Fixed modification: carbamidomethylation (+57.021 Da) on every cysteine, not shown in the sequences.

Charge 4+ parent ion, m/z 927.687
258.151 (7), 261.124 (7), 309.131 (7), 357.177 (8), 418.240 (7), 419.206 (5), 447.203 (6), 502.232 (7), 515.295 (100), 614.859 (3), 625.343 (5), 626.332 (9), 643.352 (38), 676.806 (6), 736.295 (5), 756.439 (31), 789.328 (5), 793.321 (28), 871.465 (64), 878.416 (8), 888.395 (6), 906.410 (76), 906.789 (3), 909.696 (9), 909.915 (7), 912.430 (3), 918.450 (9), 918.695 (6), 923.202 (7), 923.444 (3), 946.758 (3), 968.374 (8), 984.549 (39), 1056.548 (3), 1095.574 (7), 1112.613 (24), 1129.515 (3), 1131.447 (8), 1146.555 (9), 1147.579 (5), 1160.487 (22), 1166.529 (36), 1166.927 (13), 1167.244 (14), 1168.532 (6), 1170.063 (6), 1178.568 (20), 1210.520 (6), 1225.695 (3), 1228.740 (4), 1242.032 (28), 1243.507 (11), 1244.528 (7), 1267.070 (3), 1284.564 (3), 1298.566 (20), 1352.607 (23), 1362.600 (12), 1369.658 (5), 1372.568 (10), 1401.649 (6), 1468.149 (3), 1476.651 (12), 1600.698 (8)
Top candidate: HGNPNSEGLPYWPVM[Oxidation]DHDEQYLQLDIQPSVGR
Match confidence: 0.99
Lower-ranked matches: -
Modified residues: oxidation on M15
Chemical formula: C163H239N45O53S
Theoretical neutral mass: 3706.7111 Da
Bond coverage: 16 of 31
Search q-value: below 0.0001
Organism: Mus musculus
Residues the ladder does not order: H1-N3, P4-E7, P13-Q20, S29-R32
Fragment assignments: 418.240 -> y4, 515.295 -> y5 +P, 258.151 -> y5^2, 643.352 -> y6 +Q, 756.439 -> y7 +I, 871.465 -> y8 +D, 984.549 -> y9 +L, 1112.613 -> y10 +Q, 1225.695 -> y11 +L, 1178.568 -> y20^2, 309.131 -> b3 +HGN, 736.295 -> b7, 793.321 -> b8 +G, 906.410 -> b9 +L, 502.232 -> b10^2 +P, 1166.529 -> b11 +Y, 1352.607 -> b12 +W, 676.806 -> b12^2, 1160.487 -> b20^2, 1242.032 -> b21^2 +Y, 1298.566 -> b22^2 +L, 1362.600 -> b23^2 +Q, 1476.651 -> b25^2 +LD, 625.343 -> y6-H2O, 626.332 -> y6-NH3, 1095.574 -> y10-NH3, 1170.063 -> y20-NH3^2, 888.395 -> b9-H2O, 1468.149 -> b25-NH3^2, 878.416 -> a9, 261.124 -> int(PY), 357.177 -> int(QLD), 447.203 -> int(PYW)

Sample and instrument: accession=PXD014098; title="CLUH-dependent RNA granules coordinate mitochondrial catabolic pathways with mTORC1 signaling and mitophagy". Sample organism: Mus musculus. The study asks how the mRNA-binding protein CLUH organises mitochondrial metabolism in liver cells in response to nutrients. Label-free proteomics compared primary hepatocytes from liver-specific Cluh knockout mice and wild-type littermates, under basal glucose-rich medium and after 2 h of HBSS starvation. Sample conditions: material: primary hepatocytes; genotype: liver-specific Cluh knockout. Digestion was done with trypsin. Acquisition details: instrument Q Exactive, fragmentation HCD.